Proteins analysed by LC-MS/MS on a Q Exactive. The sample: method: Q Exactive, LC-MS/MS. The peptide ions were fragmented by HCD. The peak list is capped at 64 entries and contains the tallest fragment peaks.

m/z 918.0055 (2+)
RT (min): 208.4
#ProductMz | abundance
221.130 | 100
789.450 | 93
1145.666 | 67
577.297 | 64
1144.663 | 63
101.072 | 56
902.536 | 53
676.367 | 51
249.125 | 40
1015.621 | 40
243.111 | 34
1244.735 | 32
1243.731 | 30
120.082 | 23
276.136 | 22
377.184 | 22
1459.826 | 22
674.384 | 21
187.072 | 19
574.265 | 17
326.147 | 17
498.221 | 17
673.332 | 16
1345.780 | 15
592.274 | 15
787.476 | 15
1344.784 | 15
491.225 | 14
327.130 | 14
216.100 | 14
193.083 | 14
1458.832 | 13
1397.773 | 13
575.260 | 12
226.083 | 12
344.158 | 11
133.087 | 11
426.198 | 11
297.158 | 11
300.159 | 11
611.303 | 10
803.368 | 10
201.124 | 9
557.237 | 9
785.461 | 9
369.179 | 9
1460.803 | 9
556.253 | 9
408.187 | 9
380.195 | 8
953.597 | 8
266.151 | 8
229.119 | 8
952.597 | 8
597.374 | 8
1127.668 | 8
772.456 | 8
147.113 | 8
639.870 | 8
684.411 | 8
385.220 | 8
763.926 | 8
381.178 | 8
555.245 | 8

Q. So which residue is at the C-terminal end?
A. Serine [S].

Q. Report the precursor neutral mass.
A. The value is 1833.996 Da, the product of (m/z − 1.00728) and 2.

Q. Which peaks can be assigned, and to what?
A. 101.072 = immonium Q | 120.082 = immonium F | 193.083 = y2+ | 201.124 = int. TV | 216.100 = int. NT | 221.130 = a2+ | 229.119 = int. VE | 243.111 = int. QN | 249.125 = b2+ | 276.136 = int. FQ | 326.147 = int. QNT-H2O | 344.158 = int. QNT | 377.184 = b3+ | 385.220 = int. VRE | 491.225 = b4+ | 574.265 = b5-H2O+ | 577.297 = y5+ | 592.274 = b5+ | 673.332 = b6-H2O+ | 676.367 = y6+ | 763.926 = b13-NH3++ | 789.450 = y7+ | 803.368 = b7-NH3+ | 902.536 = y8+ | 1015.621 = y9+ | 1144.663 = y10+ | 1145.666 = y10+ iso1 | 1243.731 = y11+ | 1244.735 = y11+ iso1 | 1344.784 = y12+ | 1345.780 = y12+ iso1 | 1458.832 = y13+ | 1459.826 = y13+ iso1

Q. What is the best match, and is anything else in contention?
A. TFQNTVELIIVREVSS (0.99)

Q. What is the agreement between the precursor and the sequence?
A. The error is +7.0 ppm, given a calculated m/z of 917.9991.

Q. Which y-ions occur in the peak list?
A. y2, y5, y6, y7, y8, y9, y10, y11, y12 and y13.